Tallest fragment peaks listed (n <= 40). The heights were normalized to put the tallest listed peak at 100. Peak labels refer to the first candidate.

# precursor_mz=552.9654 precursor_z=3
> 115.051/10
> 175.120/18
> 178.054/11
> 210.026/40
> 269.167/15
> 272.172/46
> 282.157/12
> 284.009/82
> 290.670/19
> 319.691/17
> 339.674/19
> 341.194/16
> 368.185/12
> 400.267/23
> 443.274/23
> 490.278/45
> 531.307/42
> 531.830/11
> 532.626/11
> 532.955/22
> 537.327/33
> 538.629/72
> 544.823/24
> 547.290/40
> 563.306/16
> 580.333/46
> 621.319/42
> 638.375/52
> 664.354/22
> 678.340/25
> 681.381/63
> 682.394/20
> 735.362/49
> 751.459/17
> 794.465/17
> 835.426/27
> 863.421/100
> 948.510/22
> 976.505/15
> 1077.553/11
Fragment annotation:
- 115.051: internal GG
- 175.120: y1
- 272.172: y2
- 282.157: y4-NH3++
- 290.670: y4++
- 339.674: b6++
- 341.194: y5++
- 368.185: b7++
- 443.274: y3
- 490.278: b4
- 547.290: precursor-NH3+++
- 563.306: y4-NH3
- 580.333: y4
- 621.319: b5
- 664.354: y5-NH3
- 678.340: b6
- 681.381: y5
- 735.362: b7
- 794.465: y6
- 835.426: a8
- 863.421: b8
- 948.510: a9
- 976.505: b9
- 1077.553: b10
Interpretation: RYVAMGGQITHK[+43.0058]PR
Confidence in the match: probable, 90%
Next best: n/a
Mods: carbamylation on K12 | Formula: C71H117N25O19S | Monoisotopic mass: 1655.8678 Da | Mass error: +3.9 ppm | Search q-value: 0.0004 | From protein: Putative Nitrite oxidoreductase, cytochrome c containing membrane subunit (NITINOP_3335, A0A0S4KV82) | Taxon: Candidatus Nitrospira | Neutral mass: 1655.874 Da

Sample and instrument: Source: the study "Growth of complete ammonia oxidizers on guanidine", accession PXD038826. Sample source (organism): Candidatus Nitrospira inopinata. Digestion: trypsin. The spectra come from Q Exactive HF, and fragmentation was by HCD.